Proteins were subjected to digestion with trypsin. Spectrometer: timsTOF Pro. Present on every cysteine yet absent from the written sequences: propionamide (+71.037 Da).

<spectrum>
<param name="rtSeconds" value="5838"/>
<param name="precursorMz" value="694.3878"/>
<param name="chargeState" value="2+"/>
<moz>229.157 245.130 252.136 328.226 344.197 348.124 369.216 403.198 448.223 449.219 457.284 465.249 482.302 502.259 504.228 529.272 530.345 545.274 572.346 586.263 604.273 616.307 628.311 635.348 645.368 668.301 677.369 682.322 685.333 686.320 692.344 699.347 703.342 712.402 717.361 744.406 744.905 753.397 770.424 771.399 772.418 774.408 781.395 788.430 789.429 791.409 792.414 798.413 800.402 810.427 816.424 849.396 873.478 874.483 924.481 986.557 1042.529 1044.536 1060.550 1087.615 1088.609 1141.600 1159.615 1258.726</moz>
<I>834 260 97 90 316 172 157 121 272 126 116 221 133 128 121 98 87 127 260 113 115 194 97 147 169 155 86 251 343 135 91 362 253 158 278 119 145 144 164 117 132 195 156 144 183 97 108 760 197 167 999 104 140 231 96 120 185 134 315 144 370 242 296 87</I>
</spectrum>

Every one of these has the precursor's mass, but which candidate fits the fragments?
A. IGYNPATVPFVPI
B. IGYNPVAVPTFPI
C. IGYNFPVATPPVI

A fits best.

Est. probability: 99%
What each peak is:
y2 229.16
internal PF 245.13
y3 328.23
internal VPF 344.20
internal PATV 369.22
b4 448.22
y4-18 457.28
b5 545.27
y5 572.35
b6 616.31
b7-18 699.35
b7 717.36
a8 788.43
b8-18 798.41
b8 816.42
b10-18 1042.53
b10 1060.55
b11-18 1141.60
b11 1159.62